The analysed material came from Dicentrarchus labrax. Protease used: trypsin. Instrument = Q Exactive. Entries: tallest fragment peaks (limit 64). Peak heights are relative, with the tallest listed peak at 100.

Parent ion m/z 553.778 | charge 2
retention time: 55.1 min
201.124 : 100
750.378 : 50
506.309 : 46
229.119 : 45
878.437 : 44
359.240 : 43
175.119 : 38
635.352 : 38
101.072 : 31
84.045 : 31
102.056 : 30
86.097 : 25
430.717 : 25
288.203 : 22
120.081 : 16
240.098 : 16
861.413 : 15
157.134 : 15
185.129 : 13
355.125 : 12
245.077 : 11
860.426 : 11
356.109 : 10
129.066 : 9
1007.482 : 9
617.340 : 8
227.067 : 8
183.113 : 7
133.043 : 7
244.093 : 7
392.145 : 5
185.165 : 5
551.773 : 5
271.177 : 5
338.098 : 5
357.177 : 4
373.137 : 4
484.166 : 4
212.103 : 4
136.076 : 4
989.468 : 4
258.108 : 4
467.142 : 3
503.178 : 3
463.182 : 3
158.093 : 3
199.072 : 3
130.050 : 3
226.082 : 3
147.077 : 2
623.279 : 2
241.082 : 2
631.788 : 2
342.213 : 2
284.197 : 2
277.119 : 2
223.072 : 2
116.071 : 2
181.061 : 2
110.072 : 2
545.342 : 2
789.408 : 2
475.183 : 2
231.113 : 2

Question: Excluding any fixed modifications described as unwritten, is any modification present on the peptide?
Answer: None to report.

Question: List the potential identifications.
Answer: VEQDEFALR
Match confidence: 0.99

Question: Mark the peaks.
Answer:
- imm(E-H2O), 84.05
- imm(L/I), 86.10
- imm(Q), 101.07
- imm(E), 102.06
- imm(F), 120.08
- int(AL-CO), 157.13
- y(1)-NH3, 158.09
- y(1), 175.12
- int(AL), 185.13
- a(2), 201.12
- int(DE-H2O), 227.07
- b(2), 229.12
- int(EQ-H2O), 240.10
- int(QD), 244.09
- int(DE), 245.08
- int(EQ), 258.11
- y(2)-NH3, 271.18
- int(EF), 277.12
- y(2), 288.20
- y(3)-NH3, 342.21
- int(EQD-H2O), 355.13
- b(3), 357.18
- y(3), 359.24
- int(EQD), 373.14
- int(DEF), 392.15
- y(7)-H2O^2+, 430.72
- int(DEFA), 463.18
- y(4), 506.31
- y(5)-H2O, 617.34
- y(5), 635.35
- y(6), 750.38
- y(7)-H2O, 860.43
- y(7)-NH3, 861.41
- y(7), 878.44
- y(8)-H2O, 989.47
- y(8), 1007.48

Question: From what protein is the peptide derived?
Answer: Trifunctional enzyme subunit beta, mitochondrial (hadhb, A0A8C4DLP6), residues 242 to 250.

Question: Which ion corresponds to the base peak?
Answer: Peak m/z 201.124 -> a(2): the first 2 residues (VE), charge 1+, minus CO.

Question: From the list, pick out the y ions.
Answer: y1, y2, y3, y4, y5, y6, y7 and y8.

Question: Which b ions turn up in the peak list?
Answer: b2 and b3.